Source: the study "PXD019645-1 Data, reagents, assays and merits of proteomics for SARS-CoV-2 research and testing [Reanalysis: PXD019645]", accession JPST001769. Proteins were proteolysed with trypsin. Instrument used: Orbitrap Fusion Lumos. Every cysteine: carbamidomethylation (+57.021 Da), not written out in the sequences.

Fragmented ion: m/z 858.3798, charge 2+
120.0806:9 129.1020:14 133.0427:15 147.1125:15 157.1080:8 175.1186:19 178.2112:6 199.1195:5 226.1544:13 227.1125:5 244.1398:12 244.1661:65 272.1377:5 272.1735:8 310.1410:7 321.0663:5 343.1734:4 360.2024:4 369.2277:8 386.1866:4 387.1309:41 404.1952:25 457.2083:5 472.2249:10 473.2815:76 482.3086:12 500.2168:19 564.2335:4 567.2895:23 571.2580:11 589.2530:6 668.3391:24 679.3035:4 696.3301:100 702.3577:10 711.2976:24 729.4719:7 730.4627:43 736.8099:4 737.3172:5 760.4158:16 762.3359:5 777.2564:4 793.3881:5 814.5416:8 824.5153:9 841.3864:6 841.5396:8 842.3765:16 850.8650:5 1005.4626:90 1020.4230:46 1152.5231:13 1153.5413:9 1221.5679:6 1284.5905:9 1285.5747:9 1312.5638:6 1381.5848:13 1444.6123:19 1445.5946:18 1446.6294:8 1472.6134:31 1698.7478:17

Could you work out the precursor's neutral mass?
1714.745 Da = 2 × (m/z − 1.00728).

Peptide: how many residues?
14 amino acid residues.

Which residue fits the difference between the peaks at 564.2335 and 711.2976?
Delta = 147.0641; match: phenylalanine (F) (residue mass 147.0684).

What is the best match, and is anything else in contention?
RSPPEEPPDFCCPK (99%)

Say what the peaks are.
imm(F)	120.0806
y_1-18	129.1020
imm(C(cam))	133.0427
y_1	147.1125
y_2-18	226.1544
b_2-17	227.1125
b_2	244.1398
y_2	244.1661
int PPD	310.1410
int CC	321.0663
y_3-18	386.1866
y_3	404.1952
int PPDF	457.2083
y_4	564.2335
b_5	567.2895
a_6	668.3391
b_6-17	679.3035
b_6	696.3301
y_5	711.2976
b_12^2	736.8099
b_12^2+i	737.3172
b_7	793.3881
b_9	1005.4626
y_8	1020.4230
b_10	1152.5231
b_11	1312.5638
b_12	1472.6134